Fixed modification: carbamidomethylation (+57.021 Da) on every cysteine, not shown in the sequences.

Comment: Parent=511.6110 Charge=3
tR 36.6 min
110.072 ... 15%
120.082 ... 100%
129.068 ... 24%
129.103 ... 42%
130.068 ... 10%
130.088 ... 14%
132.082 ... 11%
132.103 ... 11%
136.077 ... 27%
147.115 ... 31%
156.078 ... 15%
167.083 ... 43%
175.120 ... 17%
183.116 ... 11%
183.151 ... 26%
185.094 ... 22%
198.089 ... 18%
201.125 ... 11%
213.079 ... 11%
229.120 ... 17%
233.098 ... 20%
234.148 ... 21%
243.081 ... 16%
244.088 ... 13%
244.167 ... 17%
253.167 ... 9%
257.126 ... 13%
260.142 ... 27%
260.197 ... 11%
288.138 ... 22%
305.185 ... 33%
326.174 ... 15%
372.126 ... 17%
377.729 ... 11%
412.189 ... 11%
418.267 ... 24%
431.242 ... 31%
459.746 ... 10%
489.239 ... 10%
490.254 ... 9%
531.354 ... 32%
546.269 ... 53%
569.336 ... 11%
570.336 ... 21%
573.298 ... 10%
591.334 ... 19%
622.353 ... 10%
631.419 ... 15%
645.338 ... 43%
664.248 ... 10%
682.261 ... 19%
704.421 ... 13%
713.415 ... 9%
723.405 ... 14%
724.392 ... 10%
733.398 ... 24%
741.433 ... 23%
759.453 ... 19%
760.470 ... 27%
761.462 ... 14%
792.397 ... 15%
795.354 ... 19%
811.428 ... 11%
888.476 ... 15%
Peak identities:
120.08,immonium F
546.27,y4
645.34,y5
431.24,y3
175.12,y1
792.40,y6
888.48,b7
723.41,b6-H2O
622.35,b5-H2O
724.39,b6-NH3
253.17,b2-NH3
Possible identities:
- IRPWSTFVDQQR (probable)
Modifications: none | Formula: C69H105N21O19 | Precursor error: +14.1 ppm | Bond coverage: 5 of 11 | Organism: Homo sapiens | Observed mass: 1531.811 Da | Cleavage: one end was not made by the enzyme | Order not shown by the fragments: I1-T6

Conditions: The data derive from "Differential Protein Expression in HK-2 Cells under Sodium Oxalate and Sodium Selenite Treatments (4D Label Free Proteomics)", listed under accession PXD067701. Origin (species): Homo sapiens. Human proximal tubular HK-2 cells were exposed to sodium oxalate (with sodium selenite also studied) to investigate oxalate-induced injury and ferroptosis by label-free proteomics. These runs hold untreated HK-2 cells and sodium oxalate-treated cells, three replicates each. Digestion of the proteins employed trypsin. Acquisition: HCD on Q Exactive.